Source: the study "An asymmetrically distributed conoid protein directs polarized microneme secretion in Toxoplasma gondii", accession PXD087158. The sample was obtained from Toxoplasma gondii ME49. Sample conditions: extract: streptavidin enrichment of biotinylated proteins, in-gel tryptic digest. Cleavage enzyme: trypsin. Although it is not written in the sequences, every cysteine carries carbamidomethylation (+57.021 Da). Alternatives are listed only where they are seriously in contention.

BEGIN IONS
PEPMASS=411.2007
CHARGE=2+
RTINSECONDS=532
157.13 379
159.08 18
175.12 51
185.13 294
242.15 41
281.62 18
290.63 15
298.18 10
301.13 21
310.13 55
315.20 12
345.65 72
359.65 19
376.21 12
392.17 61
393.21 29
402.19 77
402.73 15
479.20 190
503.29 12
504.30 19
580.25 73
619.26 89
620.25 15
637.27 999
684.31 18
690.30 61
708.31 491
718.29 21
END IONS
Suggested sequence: LAGTSGCR 99%
Modified residues: only the fixed ones
Mass error: +0.9 ppm
Intensity explained: 94%
Bond coverage: 6 of 7
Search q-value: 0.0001
Protein's organism: Toxoplasma gondii
Precursor neutral mass: 820.387 Da
Identified fragments: 157.13 a2+ | 159.08 internal GT | 175.12 y1+ | 185.13 b2+ | 242.15 b3+ | 281.62 y5-H2O++ | 290.63 y5++ | 310.13 y6-H2O++ | 345.65 y7-H2O++ | 392.17 y3+ | 402.19 prec-H2O++ | 479.20 y4+ | 580.25 y5+ | 619.26 y6-H2O+ | 620.25 y6-NH3+ | 637.27 y6+ | 690.30 y7-H2O+ | 708.31 y7+